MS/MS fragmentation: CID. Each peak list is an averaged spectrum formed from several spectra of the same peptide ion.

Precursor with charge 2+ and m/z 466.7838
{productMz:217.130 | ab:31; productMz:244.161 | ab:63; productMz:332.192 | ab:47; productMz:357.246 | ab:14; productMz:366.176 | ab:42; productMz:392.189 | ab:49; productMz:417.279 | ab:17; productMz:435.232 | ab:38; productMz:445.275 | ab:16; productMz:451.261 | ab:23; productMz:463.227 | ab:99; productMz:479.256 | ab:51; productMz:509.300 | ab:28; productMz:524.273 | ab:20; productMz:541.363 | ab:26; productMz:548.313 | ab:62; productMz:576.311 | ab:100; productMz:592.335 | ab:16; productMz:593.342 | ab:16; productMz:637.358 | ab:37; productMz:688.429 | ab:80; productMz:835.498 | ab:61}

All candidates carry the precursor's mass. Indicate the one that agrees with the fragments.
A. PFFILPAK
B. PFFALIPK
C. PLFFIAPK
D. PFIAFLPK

Candidate B. The counts of b and y ions that match are 4 for A, 8 for B, 2 for C and 5 for D.

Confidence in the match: 99%
Peak labels:
mz,ion
576.311,b5
463.227,b4
688.429,y6
244.161,y2
548.313,a5
835.498,y7
479.256,int. FFAL
392.189,b3
332.192,int. FAL
366.176,int. FFA
435.232,a4
217.130,a2
541.363,y5
445.275,int. FALI
357.246,y3